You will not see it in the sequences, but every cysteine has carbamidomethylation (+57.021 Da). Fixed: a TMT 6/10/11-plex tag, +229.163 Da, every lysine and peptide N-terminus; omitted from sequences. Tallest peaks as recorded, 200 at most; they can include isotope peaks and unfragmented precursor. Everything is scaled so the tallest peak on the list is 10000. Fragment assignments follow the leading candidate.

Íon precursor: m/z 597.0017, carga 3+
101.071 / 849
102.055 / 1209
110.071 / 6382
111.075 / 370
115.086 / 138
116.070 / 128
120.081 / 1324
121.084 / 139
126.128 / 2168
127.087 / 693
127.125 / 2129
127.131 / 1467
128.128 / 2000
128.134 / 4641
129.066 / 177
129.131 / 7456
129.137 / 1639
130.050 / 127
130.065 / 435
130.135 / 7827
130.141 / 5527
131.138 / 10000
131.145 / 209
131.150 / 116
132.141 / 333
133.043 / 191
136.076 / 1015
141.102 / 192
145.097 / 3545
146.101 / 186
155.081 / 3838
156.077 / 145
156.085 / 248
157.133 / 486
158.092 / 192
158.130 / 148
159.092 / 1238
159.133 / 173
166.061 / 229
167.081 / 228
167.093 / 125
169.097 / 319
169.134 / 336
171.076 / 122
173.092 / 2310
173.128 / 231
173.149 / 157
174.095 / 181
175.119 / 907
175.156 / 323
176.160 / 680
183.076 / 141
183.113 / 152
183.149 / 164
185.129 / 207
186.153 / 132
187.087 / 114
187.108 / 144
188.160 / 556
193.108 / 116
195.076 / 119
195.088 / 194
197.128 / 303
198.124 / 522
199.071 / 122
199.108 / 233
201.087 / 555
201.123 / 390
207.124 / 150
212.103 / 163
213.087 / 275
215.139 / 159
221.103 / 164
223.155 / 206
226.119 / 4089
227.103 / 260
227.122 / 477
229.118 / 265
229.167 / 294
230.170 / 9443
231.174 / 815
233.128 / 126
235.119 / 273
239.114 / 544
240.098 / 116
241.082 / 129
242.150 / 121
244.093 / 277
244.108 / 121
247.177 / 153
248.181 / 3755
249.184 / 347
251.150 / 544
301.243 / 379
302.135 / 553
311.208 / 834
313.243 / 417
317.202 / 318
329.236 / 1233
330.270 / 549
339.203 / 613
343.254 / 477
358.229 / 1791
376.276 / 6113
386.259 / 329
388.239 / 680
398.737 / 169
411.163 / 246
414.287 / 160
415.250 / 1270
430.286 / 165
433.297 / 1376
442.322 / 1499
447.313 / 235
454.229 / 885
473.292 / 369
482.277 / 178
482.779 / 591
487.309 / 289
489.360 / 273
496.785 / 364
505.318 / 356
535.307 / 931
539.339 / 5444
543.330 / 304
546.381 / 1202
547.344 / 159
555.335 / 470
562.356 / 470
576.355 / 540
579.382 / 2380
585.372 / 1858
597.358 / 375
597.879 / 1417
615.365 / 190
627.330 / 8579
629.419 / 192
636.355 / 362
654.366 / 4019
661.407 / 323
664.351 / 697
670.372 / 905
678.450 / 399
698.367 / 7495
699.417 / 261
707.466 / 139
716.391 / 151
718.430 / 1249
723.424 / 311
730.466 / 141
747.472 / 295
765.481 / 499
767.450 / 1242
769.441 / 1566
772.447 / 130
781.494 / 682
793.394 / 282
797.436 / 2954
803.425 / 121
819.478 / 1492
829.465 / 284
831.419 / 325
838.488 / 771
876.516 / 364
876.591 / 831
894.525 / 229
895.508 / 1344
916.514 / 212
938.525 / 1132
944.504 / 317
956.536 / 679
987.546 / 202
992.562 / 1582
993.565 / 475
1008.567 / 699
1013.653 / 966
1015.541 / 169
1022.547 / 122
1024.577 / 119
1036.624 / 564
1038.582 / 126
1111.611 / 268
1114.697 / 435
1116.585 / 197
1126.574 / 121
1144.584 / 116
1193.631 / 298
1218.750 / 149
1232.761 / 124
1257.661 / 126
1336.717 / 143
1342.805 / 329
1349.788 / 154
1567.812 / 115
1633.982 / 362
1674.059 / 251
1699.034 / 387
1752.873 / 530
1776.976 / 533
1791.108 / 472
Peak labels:
101.071,imm Q
126.128,reporter
127.125,reporter
127.131,reporter
128.128,reporter
128.134,reporter
129.131,reporter
129.137,reporter
130.135,reporter
130.141,reporter
131.138,reporter
131.145,reporter
131.150,reporter
132.141,reporter isotope
136.076,imm Y
226.119,internal-PGA
227.122,internal-PGA isotope
230.170,intact tag
231.174,intact tag isotope
242.150,internal-GAL
339.203,internal-PGAL
358.229,b1
376.276,y1
415.250,b2
454.229,internal-PGALD
496.785,y7++
539.339,y2
627.330,b4
636.355,y3-H2O
654.366,y3
670.372,a5
698.367,b5
716.391,y12++
767.450,y4
769.441,a6
797.436,b6
838.488,y5
895.508,y6
992.562,y7
993.565,y7 isotope
1022.547,b9
Assignment: QGPDAVPGALDYK (99%)
Calculated monoisotopic mass: 1787.9823 Da; Mass error: +0.5 ppm; Explained intensity: 57%; Taxon: Homo sapiens; Measured neutral mass: 1787.983 Da; Peptide ends: one end was not made by the enzyme; Residues whose order the peaks leave open: P3-D4

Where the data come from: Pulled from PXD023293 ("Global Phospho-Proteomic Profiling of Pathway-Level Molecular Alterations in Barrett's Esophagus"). The sample originates from Homo sapiens. Experimental condition: material: esophageal biopsy; multiplexed: Barrett's esophagus, paired adjacent normal and non-Barrett's control biopsies. The proteins were cleaved with trypsin. Instrument for these spectra: Q Exactive HF-X. Peaks come from MaxQuant's processed lists, in which most multiply charged fragments are given as 1+.